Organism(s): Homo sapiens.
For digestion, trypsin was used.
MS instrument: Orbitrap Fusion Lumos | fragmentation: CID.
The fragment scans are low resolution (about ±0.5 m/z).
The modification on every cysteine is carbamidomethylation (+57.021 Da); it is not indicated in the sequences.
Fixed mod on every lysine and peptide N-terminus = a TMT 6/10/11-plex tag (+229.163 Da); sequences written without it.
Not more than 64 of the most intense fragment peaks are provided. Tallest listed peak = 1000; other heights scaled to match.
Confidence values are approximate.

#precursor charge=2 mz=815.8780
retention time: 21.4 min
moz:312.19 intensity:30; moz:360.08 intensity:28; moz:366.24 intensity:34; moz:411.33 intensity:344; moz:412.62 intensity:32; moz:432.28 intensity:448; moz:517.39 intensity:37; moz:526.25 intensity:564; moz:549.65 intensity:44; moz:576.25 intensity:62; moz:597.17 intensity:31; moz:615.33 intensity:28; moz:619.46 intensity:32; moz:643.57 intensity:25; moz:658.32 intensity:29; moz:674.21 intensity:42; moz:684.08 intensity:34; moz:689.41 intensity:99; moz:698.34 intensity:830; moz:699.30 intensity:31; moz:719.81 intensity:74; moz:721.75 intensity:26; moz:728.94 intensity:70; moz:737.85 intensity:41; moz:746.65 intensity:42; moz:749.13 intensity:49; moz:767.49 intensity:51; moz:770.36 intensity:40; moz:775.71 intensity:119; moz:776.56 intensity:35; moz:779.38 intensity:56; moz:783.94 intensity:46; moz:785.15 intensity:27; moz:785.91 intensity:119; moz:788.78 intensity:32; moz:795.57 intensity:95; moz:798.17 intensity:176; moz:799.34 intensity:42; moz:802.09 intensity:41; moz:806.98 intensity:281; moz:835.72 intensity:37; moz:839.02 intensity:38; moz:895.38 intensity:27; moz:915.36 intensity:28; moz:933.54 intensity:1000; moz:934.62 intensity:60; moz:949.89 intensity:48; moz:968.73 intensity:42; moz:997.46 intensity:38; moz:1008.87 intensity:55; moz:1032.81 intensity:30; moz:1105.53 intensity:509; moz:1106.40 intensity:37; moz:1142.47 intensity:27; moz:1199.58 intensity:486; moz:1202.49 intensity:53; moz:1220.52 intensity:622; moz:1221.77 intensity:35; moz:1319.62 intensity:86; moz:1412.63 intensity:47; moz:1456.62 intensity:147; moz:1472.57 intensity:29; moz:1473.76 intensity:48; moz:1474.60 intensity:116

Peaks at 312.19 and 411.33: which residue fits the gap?
Delta = 99.14; match: valine (V) (residue mass 99.07).

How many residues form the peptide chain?
13 amino acid residues.

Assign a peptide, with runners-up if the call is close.
SDGSLEDGDDVHR (almost certain, 99%)

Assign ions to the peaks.
312.19: y2 | 411.33: y3 | 432.28: b2 | 526.25: y4 | 576.25: b4 | 689.41: b5 | 698.34: y6 | 699.30: y6 isotope | 806.98: prec-H2O++ | 933.54: b7 | 934.62: b7 isotope | 1105.53: b9 | 1106.40: b9 isotope | 1142.47: y10 | 1199.58: y11 | 1202.49: b10-H2O | 1220.52: b10 | 1319.62: b11 | 1456.62: b12

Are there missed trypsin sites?
No missed cleavages.

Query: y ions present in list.
y2, y3, y4, y6, y10 and y11.

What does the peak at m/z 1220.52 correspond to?
The peak at m/z 1220.52 is assigned to b10, which represents the first 10 residues (SDGSLEDGDD), charge 1+.